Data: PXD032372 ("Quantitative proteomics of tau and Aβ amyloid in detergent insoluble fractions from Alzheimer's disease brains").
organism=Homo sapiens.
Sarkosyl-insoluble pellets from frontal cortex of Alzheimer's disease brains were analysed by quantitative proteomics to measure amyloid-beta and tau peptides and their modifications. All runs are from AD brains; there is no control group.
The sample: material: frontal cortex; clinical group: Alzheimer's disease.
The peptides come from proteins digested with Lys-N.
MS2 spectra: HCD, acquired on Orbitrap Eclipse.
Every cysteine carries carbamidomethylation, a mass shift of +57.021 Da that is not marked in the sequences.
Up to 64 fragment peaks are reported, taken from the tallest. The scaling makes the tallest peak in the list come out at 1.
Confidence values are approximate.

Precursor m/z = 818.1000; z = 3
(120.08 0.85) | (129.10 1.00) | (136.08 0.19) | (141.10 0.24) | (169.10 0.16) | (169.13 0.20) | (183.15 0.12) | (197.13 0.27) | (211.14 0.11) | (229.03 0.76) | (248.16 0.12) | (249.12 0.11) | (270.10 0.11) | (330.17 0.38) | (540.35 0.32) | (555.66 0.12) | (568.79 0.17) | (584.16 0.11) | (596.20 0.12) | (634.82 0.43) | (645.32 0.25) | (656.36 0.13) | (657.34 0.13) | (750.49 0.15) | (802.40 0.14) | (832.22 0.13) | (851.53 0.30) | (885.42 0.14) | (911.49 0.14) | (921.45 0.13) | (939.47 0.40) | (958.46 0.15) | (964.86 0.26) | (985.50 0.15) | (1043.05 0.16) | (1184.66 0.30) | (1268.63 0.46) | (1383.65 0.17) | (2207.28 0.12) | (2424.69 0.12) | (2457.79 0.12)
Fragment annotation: b2-H2O++ 120.08 | immonium Y 136.08 | y3 330.17 | b5 540.35 | y11++ 634.82 | int PLTFAD 645.32 | b7 750.49 | b8 851.53 | y8 985.50 | b11 1184.66 | y11 1268.63 | y12 1383.65
Putative peptide: KQGLLPLTFADPADYNKIHPVD
ID confidence: 90%
PTMs: none | Calculated monoisotopic mass: 2451.2798 Da | Bond coverage: 7 of 21 | Protein: Aconitate hydratase, mitochondrial (ACO2, Q99798) | Location: 701-722 | Observed mass: 2451.278 Da